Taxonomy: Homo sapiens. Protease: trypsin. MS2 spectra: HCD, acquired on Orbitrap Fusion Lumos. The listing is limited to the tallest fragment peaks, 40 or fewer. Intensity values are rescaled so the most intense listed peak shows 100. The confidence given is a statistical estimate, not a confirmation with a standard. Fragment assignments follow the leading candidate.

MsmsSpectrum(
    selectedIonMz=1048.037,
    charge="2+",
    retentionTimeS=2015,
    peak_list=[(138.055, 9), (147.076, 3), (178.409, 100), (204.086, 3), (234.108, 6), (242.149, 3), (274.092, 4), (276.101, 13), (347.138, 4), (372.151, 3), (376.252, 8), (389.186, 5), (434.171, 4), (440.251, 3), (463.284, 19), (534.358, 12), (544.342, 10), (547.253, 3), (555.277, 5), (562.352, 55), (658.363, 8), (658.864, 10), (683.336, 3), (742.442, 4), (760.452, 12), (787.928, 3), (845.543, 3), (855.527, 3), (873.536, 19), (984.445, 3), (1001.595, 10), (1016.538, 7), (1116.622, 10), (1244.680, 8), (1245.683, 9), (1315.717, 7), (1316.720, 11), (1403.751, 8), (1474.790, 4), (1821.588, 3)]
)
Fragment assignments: 562.352: b3; 463.284: b2; 873.536: b6; 276.101: M[+15.9949]Q internal; 534.358: a3; 760.452: b5; 1316.720: b10+i; 544.342: b3-H2O; 1116.622: b8; 1001.595: b7; 1245.683: b9+i; 376.252: b1; 1244.680: b9; 1315.717: b10; 234.108: y2; 389.186: M[+15.9949]QL internal; 555.277: PTIQD internal; 434.171: SAM[+15.9949]Q internal; 347.138: AM[+15.9949]Q internal; 742.442: b5-H2O; 845.543: a6; 683.336: PTIQDQ internal; 440.251: PTIQ internal; 855.527: b6-H2O; 242.149: IQ internal; 147.076: y1; 372.151: QDQ internal
Call: [+304.2071]-ASVPTIQDQASAM[+15.9949]QLSQ (confident, 99%)
Modified residues: a TMTpro tag on the N-terminus and oxidation on M13; Formula: C81[13C]7H148N22[15N]2O32S; Theoretical neutral mass: 2094.0588 Da; Bond coverage: 11 of 16; From protein: Talin-1 (TLN1, Q9Y490); Residues: 1006-1022; Taxon: Homo sapiens; Neutral mass: 2094.059 Da; Termini: one end was not made by the enzyme